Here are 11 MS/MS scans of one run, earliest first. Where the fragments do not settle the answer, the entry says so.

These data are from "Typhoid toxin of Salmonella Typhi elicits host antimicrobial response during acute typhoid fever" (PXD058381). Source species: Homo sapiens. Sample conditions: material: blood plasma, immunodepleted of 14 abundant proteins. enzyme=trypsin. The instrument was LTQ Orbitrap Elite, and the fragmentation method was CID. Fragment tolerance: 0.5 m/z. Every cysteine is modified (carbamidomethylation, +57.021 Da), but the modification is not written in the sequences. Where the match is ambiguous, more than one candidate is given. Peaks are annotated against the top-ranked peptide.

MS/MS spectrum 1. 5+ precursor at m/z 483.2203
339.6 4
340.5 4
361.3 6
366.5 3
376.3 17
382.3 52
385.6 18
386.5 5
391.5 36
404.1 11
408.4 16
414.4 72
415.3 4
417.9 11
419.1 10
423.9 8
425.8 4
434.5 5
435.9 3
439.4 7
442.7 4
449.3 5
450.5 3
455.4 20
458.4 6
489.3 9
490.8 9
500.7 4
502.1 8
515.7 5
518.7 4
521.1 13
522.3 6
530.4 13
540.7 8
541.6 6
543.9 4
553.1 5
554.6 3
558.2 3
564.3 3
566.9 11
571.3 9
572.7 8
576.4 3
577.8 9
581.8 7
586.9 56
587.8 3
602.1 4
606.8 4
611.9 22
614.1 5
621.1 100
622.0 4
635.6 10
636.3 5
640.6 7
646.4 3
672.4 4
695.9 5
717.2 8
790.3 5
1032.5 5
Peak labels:
y7^2 455.4
y8^2 490.8
y10^2 621.1
y10^3 414.4
b9^2 530.4
b10^2 586.9
b10^3 391.5
b11^2 635.6
b12^2 717.2
y6-18 790.3
y10-18^2 611.9
b10-18^2 577.8
Candidate peptides: {"MATHQKDCSLPYATESKECR": "90%"}
Elemental formula: C98H158N30O35S3 | From protein: Fibulin-1 (FBLN1, P23142) | Species: Homo sapiens

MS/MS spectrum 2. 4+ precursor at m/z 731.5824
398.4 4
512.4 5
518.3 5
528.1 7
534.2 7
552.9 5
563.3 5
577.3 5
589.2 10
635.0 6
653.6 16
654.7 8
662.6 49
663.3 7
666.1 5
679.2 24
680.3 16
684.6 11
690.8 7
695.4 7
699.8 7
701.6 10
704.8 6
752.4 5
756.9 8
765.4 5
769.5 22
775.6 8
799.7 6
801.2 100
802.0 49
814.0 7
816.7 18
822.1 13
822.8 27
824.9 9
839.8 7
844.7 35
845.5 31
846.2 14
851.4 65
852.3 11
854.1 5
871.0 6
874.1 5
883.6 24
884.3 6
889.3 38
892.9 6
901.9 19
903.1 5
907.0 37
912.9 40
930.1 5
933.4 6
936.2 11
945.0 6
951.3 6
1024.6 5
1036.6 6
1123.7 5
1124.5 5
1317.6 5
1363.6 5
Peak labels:
y13^2 752.4
y14^2 801.2
y15^2 844.7
y16^2 901.9
y17^2 945.0
y22^3 822.1
y25^3 912.9
b10^2 518.3
b13^2 662.6
y5-18 or y12^2 679.2
Candidate peptides: {"TSALSAKSCESNSPFPVHPGTAECCTK": "90%"}
Elemental formula: C120H191N35O44S3 | From protein: Vitamin D-binding protein (GC, P02774) | Species: Homo sapiens

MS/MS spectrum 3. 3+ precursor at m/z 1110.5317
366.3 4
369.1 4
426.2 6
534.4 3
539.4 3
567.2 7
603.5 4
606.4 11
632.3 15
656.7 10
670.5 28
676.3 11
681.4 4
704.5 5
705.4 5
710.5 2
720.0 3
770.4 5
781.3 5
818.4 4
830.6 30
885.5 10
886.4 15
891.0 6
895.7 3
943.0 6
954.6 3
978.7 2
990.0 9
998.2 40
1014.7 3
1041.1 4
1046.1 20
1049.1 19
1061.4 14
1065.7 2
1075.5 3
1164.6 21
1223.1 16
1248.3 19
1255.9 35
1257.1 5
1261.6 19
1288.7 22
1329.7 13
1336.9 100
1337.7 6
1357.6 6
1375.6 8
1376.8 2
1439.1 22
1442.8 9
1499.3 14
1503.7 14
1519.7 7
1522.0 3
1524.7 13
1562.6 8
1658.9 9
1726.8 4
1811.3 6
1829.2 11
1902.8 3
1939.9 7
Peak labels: none
Candidate peptides: no reliable match

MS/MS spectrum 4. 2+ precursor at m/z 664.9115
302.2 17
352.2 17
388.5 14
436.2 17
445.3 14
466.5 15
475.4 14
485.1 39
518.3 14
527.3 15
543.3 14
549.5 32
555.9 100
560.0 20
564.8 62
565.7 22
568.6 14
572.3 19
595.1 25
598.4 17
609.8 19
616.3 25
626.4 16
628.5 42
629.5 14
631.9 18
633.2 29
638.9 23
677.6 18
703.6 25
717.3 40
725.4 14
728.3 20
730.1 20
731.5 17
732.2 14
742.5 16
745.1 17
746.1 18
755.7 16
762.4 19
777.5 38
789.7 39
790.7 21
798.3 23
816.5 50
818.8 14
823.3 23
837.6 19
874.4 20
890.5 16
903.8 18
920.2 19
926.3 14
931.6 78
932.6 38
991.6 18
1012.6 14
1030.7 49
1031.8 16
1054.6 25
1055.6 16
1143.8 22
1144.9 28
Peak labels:
y6 703.6
y7 816.5
y8 931.6
y8^2 466.5
y9 1030.7
y10 1143.8
b6 626.4
b7 725.4
b10 1054.6
y9-18 1012.6
y8 13C 932.6
y9 13C 1031.8
b10 13C 1055.6
Candidate peptides: {"GKIVDLVSELKK": "99%"}
Elemental formula: C60H109N15O18 | From protein: Kallistatin (SERPINA4, P29622) | Species: Homo sapiens

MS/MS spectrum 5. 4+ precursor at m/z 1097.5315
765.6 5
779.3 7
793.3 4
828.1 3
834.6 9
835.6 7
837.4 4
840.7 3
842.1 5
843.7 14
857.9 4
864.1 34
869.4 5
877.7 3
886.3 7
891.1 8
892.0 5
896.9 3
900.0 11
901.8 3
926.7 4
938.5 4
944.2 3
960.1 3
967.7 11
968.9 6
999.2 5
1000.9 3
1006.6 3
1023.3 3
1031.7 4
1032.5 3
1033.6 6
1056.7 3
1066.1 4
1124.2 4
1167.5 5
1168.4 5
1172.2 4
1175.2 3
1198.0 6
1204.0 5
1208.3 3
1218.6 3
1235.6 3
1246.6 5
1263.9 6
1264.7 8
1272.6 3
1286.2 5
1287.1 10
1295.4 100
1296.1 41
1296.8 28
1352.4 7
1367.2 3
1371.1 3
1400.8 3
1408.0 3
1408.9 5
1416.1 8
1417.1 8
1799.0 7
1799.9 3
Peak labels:
y16^2 967.7
y20^2 1167.5
y22^2 1246.6
y23^2 1295.4
y23^3 864.1
y25^2 1416.1
b8 837.4
b16^2 843.7
b17 1799.0
b17^2 900.0
y23-17^2 1287.1
b16-18^2 834.6
b17 13C 1799.9
Candidate peptides: {"TPFVTHPGYDTGNGIQLPGTSGQQPSVGQQM[+15.9949]IFEEHGFRR": "90%"}
Elemental formula: C192H288N56O61S | From protein: Fibronectin (FN1, P02751) | Species: Homo sapiens

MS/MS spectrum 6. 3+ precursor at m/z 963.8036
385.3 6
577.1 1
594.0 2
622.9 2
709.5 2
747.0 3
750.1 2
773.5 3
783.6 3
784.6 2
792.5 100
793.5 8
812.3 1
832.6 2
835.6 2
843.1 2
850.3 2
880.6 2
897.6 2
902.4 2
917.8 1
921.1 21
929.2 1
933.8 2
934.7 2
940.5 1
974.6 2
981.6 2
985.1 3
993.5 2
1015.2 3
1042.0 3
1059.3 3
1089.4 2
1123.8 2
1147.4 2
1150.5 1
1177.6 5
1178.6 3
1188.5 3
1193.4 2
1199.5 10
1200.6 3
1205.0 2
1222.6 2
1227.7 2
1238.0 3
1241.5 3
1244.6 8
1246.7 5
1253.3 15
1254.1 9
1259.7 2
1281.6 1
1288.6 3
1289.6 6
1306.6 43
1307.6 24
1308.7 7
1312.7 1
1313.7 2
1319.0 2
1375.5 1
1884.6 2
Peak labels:
y3 385.3
y6 773.5
y9 1244.6
y12^2 792.5
y13^2 850.3
y21^3 921.1
b10 1306.6
b16^2 1059.3
b19^2 1253.3
y12-18^2 783.6
y18-18^2 1188.5
b10-18 1288.6
b10-17 1289.6
b10 13C 1307.6
Candidate peptides: {"ELRPWCFTTDPNKRWELCDIPR": "90%"}
Elemental formula: C128H193N37O36S2 | From protein: Plasminogen (PLG, P00747) | Species: Homo sapiens

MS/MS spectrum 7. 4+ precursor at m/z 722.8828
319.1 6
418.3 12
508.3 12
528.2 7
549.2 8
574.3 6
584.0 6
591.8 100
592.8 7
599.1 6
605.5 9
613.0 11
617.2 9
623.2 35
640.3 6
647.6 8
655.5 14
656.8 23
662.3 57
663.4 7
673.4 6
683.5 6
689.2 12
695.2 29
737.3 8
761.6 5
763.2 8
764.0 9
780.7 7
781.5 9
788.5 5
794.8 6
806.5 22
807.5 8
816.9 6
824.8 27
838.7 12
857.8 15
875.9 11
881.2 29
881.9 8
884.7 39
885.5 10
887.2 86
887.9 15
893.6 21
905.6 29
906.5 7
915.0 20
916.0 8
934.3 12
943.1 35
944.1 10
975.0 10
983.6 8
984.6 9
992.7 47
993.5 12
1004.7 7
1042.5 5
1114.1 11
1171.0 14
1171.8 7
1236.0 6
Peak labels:
y3 319.1
y4 418.3
y5 549.2
y8 806.5
y9 905.6
y10 1004.7
y18^2 881.2
b12^2 656.8
b14^2 763.2
b17^2 893.6
b18^2 943.1
b19^2 992.7
b23^2 1171.0
b24^2 1236.0
b25^3 857.8
y8-18 788.5
b17-18^2 884.7
b19-18^2 983.6
y6 or b19^3 662.3
y17^2 or b24^3 824.8
b22^2 or y22-18^2 1114.1
y8 13C 807.5
y9 13C 906.5
Candidate peptides: {"EKTGPMKEINLAPDSSSVVVSGLMVATK": "90%"}
Elemental formula: C124H214N32O42S2 | From protein: Fibronectin (FN1, P02751) | Species: Homo sapiens

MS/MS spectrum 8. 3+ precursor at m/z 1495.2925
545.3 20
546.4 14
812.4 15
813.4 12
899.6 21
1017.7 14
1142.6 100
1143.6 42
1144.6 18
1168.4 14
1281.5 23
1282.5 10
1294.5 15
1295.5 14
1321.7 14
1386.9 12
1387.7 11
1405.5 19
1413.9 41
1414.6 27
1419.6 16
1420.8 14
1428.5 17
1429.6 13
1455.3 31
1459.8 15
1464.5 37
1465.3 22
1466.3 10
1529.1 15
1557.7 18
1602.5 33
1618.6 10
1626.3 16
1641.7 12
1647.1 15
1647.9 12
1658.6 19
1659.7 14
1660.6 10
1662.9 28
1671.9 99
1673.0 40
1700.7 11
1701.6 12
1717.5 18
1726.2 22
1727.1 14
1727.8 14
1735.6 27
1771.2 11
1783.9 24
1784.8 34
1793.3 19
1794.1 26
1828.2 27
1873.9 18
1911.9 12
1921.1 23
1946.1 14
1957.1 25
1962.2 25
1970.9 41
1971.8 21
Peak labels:
y4 545.3
y7 812.4
y8 899.6
y10 1142.6
y15 1783.9
y17^2 1017.7
y22^2 1321.7
y24^2 1413.9
y25^2 1464.5
y26^2 1529.1
y27^2 1602.5
y29^2 1735.6
y34^3 1386.9
b9 1281.5
b10 1428.5
b11 1557.7
b12 1658.6
b20^2 1294.5
b22^2 1419.6
b26^2 1671.9
b31^2 1921.1
y25-18^2 1455.3
b26-18^2 1662.9
b31-18^2 1911.9
y19^2 or b18^2 1168.4
y10 13C 1143.6
b9 13C 1282.5
b10 13C 1429.6
b12 13C 1659.7
Candidate peptides: {"YYSYYCDEHFETPSGSYWDHIHCTQDGWSPAVPCLR": "90%"}
Elemental formula: C201H267N51O62S3 | From protein: Complement factor H (CFH, P08603) | Species: Homo sapiens

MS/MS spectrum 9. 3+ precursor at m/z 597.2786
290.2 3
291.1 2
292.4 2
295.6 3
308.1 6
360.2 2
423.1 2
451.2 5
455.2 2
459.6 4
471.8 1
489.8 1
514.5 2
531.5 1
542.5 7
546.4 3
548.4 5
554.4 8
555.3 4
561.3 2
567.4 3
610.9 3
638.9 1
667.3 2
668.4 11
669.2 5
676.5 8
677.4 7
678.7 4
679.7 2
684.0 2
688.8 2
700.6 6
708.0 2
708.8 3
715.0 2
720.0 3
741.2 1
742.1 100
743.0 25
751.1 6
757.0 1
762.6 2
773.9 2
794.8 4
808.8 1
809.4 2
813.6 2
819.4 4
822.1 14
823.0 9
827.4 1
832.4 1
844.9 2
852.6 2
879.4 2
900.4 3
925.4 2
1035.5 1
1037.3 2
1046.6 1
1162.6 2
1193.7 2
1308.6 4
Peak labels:
y5^2 295.6
y7 832.4
y9^2 554.4
y10^2 610.9
y11^2 668.4
y12^2 742.1
y13^2 822.1
y13^3 548.4
b2 308.1
b3 455.2
b12^2 751.1
Candidate peptides: {"FCFDLFQEIGKDDR": "98%"}
Elemental formula: C80H116N20O25S | From protein: Serpin B12 (SERPINB12, Q96P63) | Species: Homo sapiens

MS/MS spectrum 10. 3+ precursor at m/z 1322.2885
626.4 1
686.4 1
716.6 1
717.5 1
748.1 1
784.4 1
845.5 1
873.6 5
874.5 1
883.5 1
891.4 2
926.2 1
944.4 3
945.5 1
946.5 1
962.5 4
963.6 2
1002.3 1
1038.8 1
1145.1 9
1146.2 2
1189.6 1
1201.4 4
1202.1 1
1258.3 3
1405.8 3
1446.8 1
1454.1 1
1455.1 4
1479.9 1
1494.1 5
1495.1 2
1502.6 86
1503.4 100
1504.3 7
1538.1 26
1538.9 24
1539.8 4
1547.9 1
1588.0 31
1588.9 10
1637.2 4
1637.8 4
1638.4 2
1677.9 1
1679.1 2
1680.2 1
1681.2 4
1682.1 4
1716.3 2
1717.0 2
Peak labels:
y21^2 1201.4
y27^2 1502.6
y28^2 1538.1
y30^2 1637.2
y32^2 1716.3
b10 962.5
b10-18 944.4
b10-18 13C 945.5
b10 13C 963.6
Candidate peptides: {"CSGTEASVVAPPPVVLLPDVETPSEEDCMFGNGKGYR": "90%"}
Elemental formula: C170H266N44O59S3 | From protein: Plasminogen (PLG, P00747) | Species: Homo sapiens

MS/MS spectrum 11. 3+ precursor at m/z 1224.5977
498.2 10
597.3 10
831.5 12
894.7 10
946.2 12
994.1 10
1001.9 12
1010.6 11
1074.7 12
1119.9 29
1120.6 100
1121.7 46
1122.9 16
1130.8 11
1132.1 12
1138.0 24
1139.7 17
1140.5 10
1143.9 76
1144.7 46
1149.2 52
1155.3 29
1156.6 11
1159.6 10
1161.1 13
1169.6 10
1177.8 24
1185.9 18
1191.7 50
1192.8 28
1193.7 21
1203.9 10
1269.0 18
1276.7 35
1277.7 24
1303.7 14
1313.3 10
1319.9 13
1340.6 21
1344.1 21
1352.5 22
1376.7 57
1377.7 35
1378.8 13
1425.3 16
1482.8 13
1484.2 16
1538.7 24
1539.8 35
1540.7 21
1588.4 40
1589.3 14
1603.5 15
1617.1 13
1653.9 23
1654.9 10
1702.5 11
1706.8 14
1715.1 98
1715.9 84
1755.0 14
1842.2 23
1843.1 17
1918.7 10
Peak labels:
y4 498.2
y5 597.3
y10 1120.6
y11 1191.7
y13 1376.7
y14 1539.8
y15 1653.9
y16 1755.0
y29^2 1715.1
y29^3 1143.9
b11 1352.5
b12 1538.7
b21^2 1276.7
b24^2 1425.3
y18-18^2 994.1
b18-18^2 1139.7
y10 13C 1121.7
y11 13C 1192.8
y13 13C 1377.7
y14 13C 1540.7
y15 13C 1654.9
Candidate peptides: {"KDPKEYANQFMWEYSTNYGQAPLSLLVSYTK": "99%"}
Elemental formula: C169H247N39O51S | From protein: Vitamin D-binding protein (GC, P02774) | Species: Homo sapiens